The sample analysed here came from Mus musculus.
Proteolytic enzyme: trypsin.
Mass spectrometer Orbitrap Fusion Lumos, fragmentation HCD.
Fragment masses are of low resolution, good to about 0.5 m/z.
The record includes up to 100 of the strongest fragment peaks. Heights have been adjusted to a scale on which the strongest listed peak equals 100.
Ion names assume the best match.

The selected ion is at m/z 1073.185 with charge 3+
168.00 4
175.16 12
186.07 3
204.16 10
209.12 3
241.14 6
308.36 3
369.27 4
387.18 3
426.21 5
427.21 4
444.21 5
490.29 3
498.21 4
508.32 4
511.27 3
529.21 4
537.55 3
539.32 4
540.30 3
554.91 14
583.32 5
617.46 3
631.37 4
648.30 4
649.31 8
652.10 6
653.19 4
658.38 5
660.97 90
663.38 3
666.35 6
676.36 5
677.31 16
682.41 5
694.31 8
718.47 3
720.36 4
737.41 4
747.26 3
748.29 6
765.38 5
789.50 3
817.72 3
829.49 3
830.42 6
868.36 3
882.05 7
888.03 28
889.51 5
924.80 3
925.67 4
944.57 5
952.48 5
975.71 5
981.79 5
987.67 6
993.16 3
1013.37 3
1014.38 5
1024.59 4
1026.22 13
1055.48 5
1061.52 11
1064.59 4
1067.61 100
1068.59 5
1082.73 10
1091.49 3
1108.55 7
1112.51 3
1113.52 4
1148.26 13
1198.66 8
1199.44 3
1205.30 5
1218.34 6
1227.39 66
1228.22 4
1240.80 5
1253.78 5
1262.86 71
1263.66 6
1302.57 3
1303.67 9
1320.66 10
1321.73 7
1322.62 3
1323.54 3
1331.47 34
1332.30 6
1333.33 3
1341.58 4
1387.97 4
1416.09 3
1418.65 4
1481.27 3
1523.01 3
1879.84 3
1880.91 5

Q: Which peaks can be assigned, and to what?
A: 1067.61 -> p-H2O+++, 660.97 -> y(10)++, 1262.86 -> y(22)++, 1227.39 -> y(21)++, 1331.47 -> y(23)++, 888.03 -> y(23)+++, 677.31 -> b(6)-NH3+, 554.91 -> y(8)++, 1148.26 -> y(19)++, 1026.22 -> y(17)++, 175.16 -> y(1)+, 1320.66 -> y(10)+, 1082.73 -> y(18)++, 1303.67 -> y(10)-NH3+, 694.31 -> b(6)+, 1198.66 -> y(20)++, 1108.55 -> y(8)+, 1321.73 -> y(10)+ iso1, 241.14 -> b(2)-NH3+, 748.29 -> b(7)-NH3+, 765.38 -> b(7)+, 1055.48 -> b(20)++, 426.21 -> b(4)-H2O+, 975.71 -> y(16)++, 952.48 -> y(7)+, 658.38 -> y(5)+, 444.21 -> b(4)+, 1387.97 -> y(24)++, 539.32 -> b(5)-H2O+, 1418.65 -> y(11)-NH3+, 789.50 -> y(6)+, 1302.57 -> y(10)-H2O+, 387.18 -> b(3)+, 747.26 -> b(7)-H2O+, 868.36 -> y(14)++

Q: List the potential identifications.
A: QEEGLHAGTMLTTLTAQDPDRYMQQNIR
Estimated probability: 99%
Also possible: none found

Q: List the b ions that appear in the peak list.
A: b3, b4, b6, b7 and b20.

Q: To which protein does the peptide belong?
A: Cadherin-2 (Cdh2, P15116), residues 506 to 533.

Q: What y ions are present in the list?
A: y1, y5, y6, y7, y8, y10, y14, y16, y17, y18, y19, y20, y21, y22, y23 and y24.

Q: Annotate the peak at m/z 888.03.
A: m/z 888.03 is due to y(23)+++, that is, the last 23 residues (HAGTMLTTLTAQDPDRYMQQNIR), charge 3+.